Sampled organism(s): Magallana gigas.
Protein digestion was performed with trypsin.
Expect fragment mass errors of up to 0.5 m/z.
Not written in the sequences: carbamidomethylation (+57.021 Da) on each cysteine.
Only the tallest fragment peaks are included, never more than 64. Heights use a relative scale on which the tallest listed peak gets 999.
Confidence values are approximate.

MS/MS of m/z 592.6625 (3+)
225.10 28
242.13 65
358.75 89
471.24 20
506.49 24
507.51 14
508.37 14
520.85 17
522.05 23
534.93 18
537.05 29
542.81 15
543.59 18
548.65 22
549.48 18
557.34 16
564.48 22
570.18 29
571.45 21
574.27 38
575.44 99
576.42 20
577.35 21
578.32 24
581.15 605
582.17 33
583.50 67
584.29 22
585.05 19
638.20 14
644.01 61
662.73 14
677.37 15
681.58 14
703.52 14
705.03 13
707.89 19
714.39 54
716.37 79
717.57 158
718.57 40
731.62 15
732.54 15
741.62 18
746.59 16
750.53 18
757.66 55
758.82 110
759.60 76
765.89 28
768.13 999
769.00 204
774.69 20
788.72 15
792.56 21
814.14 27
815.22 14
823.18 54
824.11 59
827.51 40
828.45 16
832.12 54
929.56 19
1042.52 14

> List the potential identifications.
LQTFLTGWLPETNKK [almost certain]

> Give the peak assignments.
{"b2-17": 225.10, "b2": 242.13, "y6^2+": 358.75, "y9^2+": 537.05, "a5": 575.44, "y6": 716.37, "y12^2+": 717.57, "y13-18^2+": 758.82, "y13^2+": 768.13, "y14^2+": 832.12}